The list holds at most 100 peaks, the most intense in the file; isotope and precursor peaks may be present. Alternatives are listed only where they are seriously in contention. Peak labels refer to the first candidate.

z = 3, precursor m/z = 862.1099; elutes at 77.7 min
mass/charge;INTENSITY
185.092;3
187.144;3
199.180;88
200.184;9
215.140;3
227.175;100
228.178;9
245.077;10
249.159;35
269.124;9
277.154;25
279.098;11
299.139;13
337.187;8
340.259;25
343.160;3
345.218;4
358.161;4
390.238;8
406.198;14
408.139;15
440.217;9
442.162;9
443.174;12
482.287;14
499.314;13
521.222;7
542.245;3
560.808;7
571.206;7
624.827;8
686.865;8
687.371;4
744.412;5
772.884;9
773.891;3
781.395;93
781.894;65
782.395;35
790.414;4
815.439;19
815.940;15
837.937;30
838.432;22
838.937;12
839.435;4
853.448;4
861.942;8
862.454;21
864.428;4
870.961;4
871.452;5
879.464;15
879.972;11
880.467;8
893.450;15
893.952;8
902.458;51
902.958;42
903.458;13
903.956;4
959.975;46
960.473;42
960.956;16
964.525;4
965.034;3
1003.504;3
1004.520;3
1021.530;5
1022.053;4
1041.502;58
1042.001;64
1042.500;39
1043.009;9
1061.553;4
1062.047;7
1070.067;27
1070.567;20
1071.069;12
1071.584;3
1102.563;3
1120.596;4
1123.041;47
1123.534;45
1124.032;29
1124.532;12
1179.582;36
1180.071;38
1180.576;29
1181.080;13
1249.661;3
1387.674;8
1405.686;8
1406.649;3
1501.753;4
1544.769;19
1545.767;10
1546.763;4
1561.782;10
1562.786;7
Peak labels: 499.314 is y4 | 624.827 is y10^2 | 1561.782 is y13 +PSE | 781.395 is y13^2 | 837.937 is y14^2 +I | 902.458 is y15^2 +E | 959.975 is y16^2 +D | 1041.502 is y17^2 +Y | 1123.041 is y18^2 +Y | 1179.582 is y19^2 +L | 227.175 is b2 +LI | 340.259 is b3 +L | 1120.596 is b9 | 482.287 is y4-NH3 | 744.412 is y6-NH3 | 1003.504 is y8-NH3 | 1544.769 is y13-NH3 | 772.884 is y13-NH3^2 | 893.450 is y15-H2O^2 | 199.180 is a2 | 185.092 is int PS | 245.077 is int DE | 249.159 is int LY-CO | 277.154 is int LY | 279.098 is int YD | 358.161 is int DEI | 390.238 is int ILY | 408.139 is int YDE | 440.217 is int LYY | 442.162 is int YYD | 443.174 is int PSEE | 521.222 is int YDEI | 542.245 is int PSEEV | 571.206 is int YYDE | 200.184 is a2 13C | 228.178 is b2 13C | 781.894 is y13^2 13C | 782.395 is y13^2 13C2 | 838.432 is y14^2 13C | 838.937 is y14^2 13C2 | 839.435 is y14^2 13C3 | 893.952 is y15-H2O^2 13C | 902.958 is y15^2 13C | 903.458 is y15^2 13C2 | 903.956 is y15^2 13C3 | 960.473 is y16^2 13C | 1042.001 is y17^2 13C | 1042.500 is y17^2 13C2 | 1043.009 is y17^2 13C3 | 1123.534 is y18^2 13C | 1124.032 is y18^2 13C2 | 1124.532 is y18^2 13C3 | 1545.767 is y13-NH3 13C | 1546.763 is y13-NH3 13C2 | 1562.786 is y13 13C
Proposed sequence: LILYYDEIPSEEVC(cam)VYVPARR
Match probability: 99%
Also possible: n/a
Mods: carbamidomethylation on C14
Molecular formula: C118H182N28O35S
Error: +1.4 ppm
Explained intensity: 76%
Backbone bonds with an ion: 10 of 20
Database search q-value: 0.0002
Protein's organism: Dreissena polymorpha
Stretches of unproven order: S10-E11, E12-V17, P18-R21

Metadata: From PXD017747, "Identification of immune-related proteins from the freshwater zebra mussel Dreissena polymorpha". The sample was obtained from Dreissena polymorpha. The digesting enzyme was trypsin. Acquired on Q Exactive HF.